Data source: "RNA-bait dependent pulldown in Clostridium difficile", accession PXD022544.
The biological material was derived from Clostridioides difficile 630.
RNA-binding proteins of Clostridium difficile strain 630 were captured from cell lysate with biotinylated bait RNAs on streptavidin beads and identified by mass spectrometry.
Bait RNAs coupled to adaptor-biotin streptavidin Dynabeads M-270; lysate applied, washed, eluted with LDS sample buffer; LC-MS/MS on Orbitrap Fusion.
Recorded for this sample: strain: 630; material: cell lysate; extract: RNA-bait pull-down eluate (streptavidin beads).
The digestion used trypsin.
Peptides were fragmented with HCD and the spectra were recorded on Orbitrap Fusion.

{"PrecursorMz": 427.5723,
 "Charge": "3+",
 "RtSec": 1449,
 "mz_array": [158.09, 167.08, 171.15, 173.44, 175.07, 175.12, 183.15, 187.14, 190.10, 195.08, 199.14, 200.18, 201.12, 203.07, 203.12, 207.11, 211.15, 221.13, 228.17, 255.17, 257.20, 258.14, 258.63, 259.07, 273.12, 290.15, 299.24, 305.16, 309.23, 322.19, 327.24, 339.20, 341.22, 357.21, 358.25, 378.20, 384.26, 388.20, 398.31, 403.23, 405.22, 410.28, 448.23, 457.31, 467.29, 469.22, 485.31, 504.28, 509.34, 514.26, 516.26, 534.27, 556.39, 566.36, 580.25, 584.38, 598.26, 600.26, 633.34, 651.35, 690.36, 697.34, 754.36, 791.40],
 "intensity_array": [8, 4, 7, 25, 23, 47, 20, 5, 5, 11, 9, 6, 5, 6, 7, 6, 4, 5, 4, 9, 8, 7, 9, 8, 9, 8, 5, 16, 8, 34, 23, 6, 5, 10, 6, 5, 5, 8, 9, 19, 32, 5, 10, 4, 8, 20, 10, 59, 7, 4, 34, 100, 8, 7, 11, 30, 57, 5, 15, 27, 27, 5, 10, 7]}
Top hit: KVVVTGVEM[+15.9949]FR
Confidence: 99%
Chemical formula: C57H97N15O16S
Backbone bonds with an ion: 8 of 10
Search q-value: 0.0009
Protein match: Elongation factor Tu (tuf1, Q18CE4)
Observed mass: 1279.695 Da
Residues the ladder does not order: K1-V2, V4-T5
Fragment assignments: 534.27 = y4-CH4SO; 598.26 = y4; 175.12 = y1; 322.19 = y2; 405.22 = y3-CH4SO; 584.38 = b6; 690.36 = y6-CH4SO; 327.24 = b3; 469.22 = y3; 305.16 = y2-NH3; 633.34 = y5-CH4SO; 580.25 = y4-H2O; 357.21 = VVTG internal; 754.36 = y6; 255.17 = b5-H2O^2; 309.23 = b3-H2O; 158.09 = y1-NH3; 566.36 = b6-H2O; 258.14 = VTG internal; 509.34 = b5-H2O; 791.40 = y7-CH4SO; 200.18 = a2; 697.34 = y5; 299.24 = a3; 211.15 = b2-NH3; 228.17 = b2